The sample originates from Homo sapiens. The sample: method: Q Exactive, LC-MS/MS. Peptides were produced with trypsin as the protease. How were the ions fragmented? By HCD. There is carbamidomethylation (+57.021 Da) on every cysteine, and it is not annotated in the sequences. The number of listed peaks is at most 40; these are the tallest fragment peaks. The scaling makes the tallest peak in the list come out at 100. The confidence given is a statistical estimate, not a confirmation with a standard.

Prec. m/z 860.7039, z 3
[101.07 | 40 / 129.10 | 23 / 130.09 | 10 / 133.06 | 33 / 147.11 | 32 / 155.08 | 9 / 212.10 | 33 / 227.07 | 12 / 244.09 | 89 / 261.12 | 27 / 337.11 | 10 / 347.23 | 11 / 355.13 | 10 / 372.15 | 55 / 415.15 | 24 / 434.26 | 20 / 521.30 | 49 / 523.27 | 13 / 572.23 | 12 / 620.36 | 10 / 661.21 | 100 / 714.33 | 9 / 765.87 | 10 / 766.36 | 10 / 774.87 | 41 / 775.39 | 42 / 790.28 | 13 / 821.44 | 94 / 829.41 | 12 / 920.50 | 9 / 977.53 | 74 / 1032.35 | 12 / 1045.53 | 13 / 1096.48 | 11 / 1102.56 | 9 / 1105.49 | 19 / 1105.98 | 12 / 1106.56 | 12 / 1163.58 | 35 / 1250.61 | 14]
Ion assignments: 147.11 [y1+]; 347.23 [y3+]; 434.26 [y4+]; 521.30 [y5+]; 620.36 [y6+]; 821.44 [y8+]; 920.50 [y9+]; 977.53 [y10+]; 1106.56 [y11+]; 1163.58 [y12+]; 1250.61 [y13+]; 774.87 [y16++]; 244.09 [b2+]; 372.15 [b3+]; 1032.35 [b9+]; 129.10 [y1-H2O+]; 130.09 [y1-NH3+]; 765.87 [y16-H2O++]; 766.36 [y16-NH3++]; 1096.48 [y22-NH3++]; 227.07 [b2-NH3+]; 355.13 [b3-NH3+]; 212.10 [internal PN]; 572.23 [internal PNSSGE]; 661.21 [internal PDSDMD]; 101.07 [immonium Q]
Assignment: DQQPDSDMDPNSSGEGVNSVSSSIK (confident, 99%)
Calculated monoisotopic mass: 2579.0929 Da; Precursor error: -1.2 ppm; Explained intensity: 77%; Precursor neutral mass: 2579.090 Da; Residues whose order the peaks leave open: D1-Q2, P4-D9, P10-S12, N18-S19, S23-I24